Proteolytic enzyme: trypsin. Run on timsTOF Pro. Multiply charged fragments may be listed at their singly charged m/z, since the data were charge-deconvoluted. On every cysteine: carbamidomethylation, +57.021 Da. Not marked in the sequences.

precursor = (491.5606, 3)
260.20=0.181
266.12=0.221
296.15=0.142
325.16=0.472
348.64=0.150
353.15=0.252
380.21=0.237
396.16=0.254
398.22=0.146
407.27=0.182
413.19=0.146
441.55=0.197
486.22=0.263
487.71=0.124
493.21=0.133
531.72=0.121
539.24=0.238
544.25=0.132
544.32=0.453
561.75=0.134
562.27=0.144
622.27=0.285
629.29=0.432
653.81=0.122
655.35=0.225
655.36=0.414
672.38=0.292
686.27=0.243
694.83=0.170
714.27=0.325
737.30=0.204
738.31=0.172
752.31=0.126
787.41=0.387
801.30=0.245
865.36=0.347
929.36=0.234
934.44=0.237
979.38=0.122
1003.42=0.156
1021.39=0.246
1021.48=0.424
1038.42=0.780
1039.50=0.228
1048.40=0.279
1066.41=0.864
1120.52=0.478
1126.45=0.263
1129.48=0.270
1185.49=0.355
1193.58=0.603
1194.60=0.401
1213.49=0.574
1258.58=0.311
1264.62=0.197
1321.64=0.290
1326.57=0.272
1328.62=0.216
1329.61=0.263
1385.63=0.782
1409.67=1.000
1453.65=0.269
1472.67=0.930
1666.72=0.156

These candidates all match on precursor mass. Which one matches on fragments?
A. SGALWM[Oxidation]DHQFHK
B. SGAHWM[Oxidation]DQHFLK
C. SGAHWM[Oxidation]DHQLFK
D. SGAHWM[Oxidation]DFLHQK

The answer is B, SGAHWM[Oxidation]DQHFLK.

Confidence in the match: 99%
Peak identities: 260.20 [y2], 407.27 [y3], 544.32 [y4], 672.38 [y5], 787.41 [y6], 934.44 [y7], 1120.52 [y8], 629.29 [y9 2+], 1328.62 [y10], 1385.63 [y11], 353.15 [b4], 539.24 [b5], 686.27 [b6], 801.30 [b7], 929.36 [b8], 1066.41 [b9], 1213.49 [b10], 1326.57 [b11], 655.35 [y5-NH3], 1193.58 [y9-CH4SO], 1264.62 [y10-CH4SO], 1321.64 [y11-CH4SO], 622.27 [b6-CH4SO], 737.30 [b7-CH4SO], 865.36 [b8-CH4SO], 1048.40 [b9-H2O], 325.16 [a4], 1038.42 [a9], 1185.49 [a10], 1472.67 [precursor], 266.12 [int(GAH)], 398.22 [int(HFL)], 413.19 [int(QHF)], 1329.61 [y10 13C]